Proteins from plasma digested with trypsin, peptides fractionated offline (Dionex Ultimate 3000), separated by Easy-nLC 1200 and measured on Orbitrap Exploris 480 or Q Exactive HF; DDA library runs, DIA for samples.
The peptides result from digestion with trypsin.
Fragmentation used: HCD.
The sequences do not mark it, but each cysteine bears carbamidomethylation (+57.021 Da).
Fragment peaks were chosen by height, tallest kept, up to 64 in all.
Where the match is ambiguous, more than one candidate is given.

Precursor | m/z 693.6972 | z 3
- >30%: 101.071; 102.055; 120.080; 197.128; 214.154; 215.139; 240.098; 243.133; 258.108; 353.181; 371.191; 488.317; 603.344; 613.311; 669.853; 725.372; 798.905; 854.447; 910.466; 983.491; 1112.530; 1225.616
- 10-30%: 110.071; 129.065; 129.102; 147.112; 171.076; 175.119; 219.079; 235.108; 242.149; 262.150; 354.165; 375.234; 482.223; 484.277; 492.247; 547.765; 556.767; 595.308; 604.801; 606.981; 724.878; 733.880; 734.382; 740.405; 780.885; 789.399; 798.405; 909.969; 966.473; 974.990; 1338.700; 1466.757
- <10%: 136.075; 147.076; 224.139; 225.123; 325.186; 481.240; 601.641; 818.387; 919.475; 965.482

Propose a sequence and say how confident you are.
IEQLEQLLEENHDIISR (confidence 99%)

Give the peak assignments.
- imm. Q, 101.071
- imm. E, 102.055
- imm. H, 110.071
- y1, 175.119
- int(QL-CO), 214.154
- a2, 215.139
- b2-H2O, 225.123
- int(EQ-H2O), 240.098
- int(QL), 242.149
- b2, 243.133
- int(EQ), 258.108
- y2, 262.150
- b3-H2O, 353.181
- b3-NH3, 354.165
- b3, 371.191
- y3, 375.234
- b4, 484.277
- y4, 488.317
- y8++, 492.247
- y9-H2O++, 547.765
- y9++, 556.767
- b5-H2O, 595.308
- y5, 603.344
- y10-NH3++, 604.801
- b5, 613.311
- y11++, 669.853
- y12-H2O++, 724.878
- y12-NH3++, 725.372
- y12++, 733.880
- y12++ isotope, 734.382
- y6, 740.405
- y13-H2O++, 789.399
- y13++, 798.405
- y13++ isotope, 798.905
- y15-H2O++, 909.969
- y15-NH3++, 910.466
- y8-H2O, 965.482
- y16-NH3++, 974.990
- y8, 983.491
- y9, 1112.530
- b10, 1225.616
- y11, 1338.700
- y12, 1466.757

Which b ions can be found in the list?
b2, b3, b4, b5 and b10.

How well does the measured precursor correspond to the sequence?
With a calculated m/z of 693.6954, the error comes to +2.6 ppm.

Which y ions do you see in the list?
y1, y2, y3, y4, y5, y6, y8, y9, y11, y12 and y13.